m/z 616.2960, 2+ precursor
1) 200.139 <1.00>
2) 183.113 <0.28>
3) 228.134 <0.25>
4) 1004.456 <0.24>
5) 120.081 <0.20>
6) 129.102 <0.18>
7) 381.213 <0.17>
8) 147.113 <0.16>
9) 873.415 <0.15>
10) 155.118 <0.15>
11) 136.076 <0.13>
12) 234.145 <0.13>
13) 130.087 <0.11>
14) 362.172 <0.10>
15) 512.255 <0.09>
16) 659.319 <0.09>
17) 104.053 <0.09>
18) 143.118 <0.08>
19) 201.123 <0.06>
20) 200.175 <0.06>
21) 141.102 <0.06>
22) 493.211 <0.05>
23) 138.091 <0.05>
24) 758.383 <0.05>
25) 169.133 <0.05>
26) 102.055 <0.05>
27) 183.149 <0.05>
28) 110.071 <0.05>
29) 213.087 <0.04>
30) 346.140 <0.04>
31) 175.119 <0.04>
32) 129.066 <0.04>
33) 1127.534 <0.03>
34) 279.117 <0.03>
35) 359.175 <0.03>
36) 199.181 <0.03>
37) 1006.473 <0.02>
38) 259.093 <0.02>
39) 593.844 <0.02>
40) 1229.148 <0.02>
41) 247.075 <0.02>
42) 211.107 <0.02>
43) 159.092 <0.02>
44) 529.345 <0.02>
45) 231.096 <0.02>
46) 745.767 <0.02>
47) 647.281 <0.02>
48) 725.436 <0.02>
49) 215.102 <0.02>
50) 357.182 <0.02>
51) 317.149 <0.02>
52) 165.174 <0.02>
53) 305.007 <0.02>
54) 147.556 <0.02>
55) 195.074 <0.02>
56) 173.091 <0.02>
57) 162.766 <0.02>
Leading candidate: NLMDVFMFSK
Probability: 99%
Chemical formula: C56H86N12O15S2 | Calculated mass: 1230.5777 Da | Precursor error: -0.2 ppm | Share of listed intensity explained: 67% | Bond coverage: 8 of 9 | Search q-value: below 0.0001 | Protein: Transcriptional activator RocR (rocR, P38022) | Residues: 54-63 | Order not shown by the fragments: N1-L2
Assignments: y1 at 147.113, y2 at 234.145, y3 at 381.213, y4 at 512.255, y5 at 659.319, y6 at 758.383, y7 at 873.415, y8 at 1004.456, b2 at 228.134, b3 at 359.175, y1-H2O at 129.102, y1-NH3 at 130.087, b2-NH3 at 211.107, a2 at 200.139, DV internal at 215.102, MD internal at 247.075, FM internal at 279.117, MDV internal at 346.140, DVF internal at 362.172, MDVF internal at 493.211, imm. M at 104.053, imm. F at 120.081

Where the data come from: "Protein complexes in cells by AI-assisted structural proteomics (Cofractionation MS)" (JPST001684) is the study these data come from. Species: Bacillus subtilis subsp. subtilis str. 168. Experimental condition: strain: 168. Cleaved with trypsin. These spectra were measured on Q Exactive.